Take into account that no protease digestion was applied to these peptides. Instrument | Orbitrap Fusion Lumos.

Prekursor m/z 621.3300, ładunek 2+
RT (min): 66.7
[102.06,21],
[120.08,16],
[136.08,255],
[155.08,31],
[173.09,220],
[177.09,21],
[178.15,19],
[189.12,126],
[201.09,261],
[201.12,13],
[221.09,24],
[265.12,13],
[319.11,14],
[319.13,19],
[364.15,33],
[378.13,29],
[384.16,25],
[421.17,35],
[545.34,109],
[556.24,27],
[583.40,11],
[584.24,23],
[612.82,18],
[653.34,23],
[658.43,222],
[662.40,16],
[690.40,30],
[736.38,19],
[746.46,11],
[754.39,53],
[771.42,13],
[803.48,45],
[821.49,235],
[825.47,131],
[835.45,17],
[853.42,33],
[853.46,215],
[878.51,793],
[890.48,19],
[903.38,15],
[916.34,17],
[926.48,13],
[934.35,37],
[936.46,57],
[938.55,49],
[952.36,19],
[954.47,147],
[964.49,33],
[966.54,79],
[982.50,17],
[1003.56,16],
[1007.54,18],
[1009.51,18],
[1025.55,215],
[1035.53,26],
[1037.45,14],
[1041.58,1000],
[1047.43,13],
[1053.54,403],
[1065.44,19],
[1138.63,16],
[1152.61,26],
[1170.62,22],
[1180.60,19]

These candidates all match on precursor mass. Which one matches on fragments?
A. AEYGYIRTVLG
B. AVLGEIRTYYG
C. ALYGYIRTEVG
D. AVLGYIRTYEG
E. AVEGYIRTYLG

A fits best. Matched b and y ions by option: 14 for A, 2 for B, 1 for C, 1 for D and 4 for E.

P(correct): 99%
Peak labels: 189.12 is y(2) +LG; 545.34 is y(5) +RTV; 658.43 is y(6) +I; 821.49 is y(7) +Y; 878.51 is y(8) +G; 1041.58 is y(9) +Y; 1170.62 is y(10) +E; 201.09 is b(2) +AE; 364.15 is b(3) +Y; 421.17 is b(4) +G; 584.24 is b(5) +Y; 853.42 is b(7) +IR; 954.47 is b(8) +T; 1053.54 is b(9) +V; 803.48 is y(7)-H2O; 1152.61 is y(10)-H2O; 936.46 is b(8)-H2O; 1035.53 is b(9)-H2O; 173.09 is a(2); 556.24 is a(5); 926.48 is a(8); 1025.55 is a(9); 612.82 is precursor-NH3++; 201.12 is TV internal; 221.09 is YG internal; 384.16 is YGY internal; 102.06 is imm. E; 136.08 is imm. Y